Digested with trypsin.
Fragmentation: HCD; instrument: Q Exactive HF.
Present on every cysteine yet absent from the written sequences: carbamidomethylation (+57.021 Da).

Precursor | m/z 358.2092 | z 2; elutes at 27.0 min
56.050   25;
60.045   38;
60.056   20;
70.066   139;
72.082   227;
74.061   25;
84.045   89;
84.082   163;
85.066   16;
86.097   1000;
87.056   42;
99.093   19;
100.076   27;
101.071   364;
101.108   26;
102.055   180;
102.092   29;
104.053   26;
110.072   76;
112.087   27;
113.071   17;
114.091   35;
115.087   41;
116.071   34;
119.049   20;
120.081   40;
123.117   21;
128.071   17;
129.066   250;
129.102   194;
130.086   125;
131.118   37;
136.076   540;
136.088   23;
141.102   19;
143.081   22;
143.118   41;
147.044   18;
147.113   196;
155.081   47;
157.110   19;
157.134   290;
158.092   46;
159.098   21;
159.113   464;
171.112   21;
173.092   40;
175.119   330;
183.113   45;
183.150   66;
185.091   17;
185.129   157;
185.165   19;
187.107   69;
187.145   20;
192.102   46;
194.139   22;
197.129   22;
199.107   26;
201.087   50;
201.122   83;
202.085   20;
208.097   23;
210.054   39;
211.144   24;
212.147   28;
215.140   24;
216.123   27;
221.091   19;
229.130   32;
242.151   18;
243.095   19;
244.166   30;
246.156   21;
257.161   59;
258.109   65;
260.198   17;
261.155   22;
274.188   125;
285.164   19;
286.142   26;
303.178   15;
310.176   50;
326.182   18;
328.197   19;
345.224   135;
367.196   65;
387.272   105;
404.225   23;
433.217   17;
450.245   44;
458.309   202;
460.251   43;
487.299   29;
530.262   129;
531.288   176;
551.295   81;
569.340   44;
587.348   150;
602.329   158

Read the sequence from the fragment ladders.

For precursor m/z 358.2092 and charge 2+: neutral mass 714.404 Da.

y ladder from the C-terminus, baseline water + proton = 19.018:
y1 175.119: +156.101 = R
y2 246.156: +71.037 = A
y3 345.224: +99.068 = V
y4 460.251: +115.027 = D
y5 531.288: +71.037 = A
y6 602.329: +71.041 = A
What remains between the final y ion and the whole peptide (MH+)? 113.08 = L/I

The peptide matched here is LAADVAR; its mass is calculated as 714.402 Da. These steps cannot tell L from I.

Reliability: 95%
Ion assignments: 175.12 (y1), 246.16 (y2), 345.22 (y3), 460.25 (y4), 531.29 (y5), 602.33 (y6), 185.13 (b2), 158.09 (y1-NH3), 229.13 (y2-NH3), 328.20 (y3-NH3), 157.13 (a2), 258.11 (int AAD), 286.14 (int ADV), 72.08 (imm. V), 86.10 (imm. L/I), 112.09 (imm. R-NH3)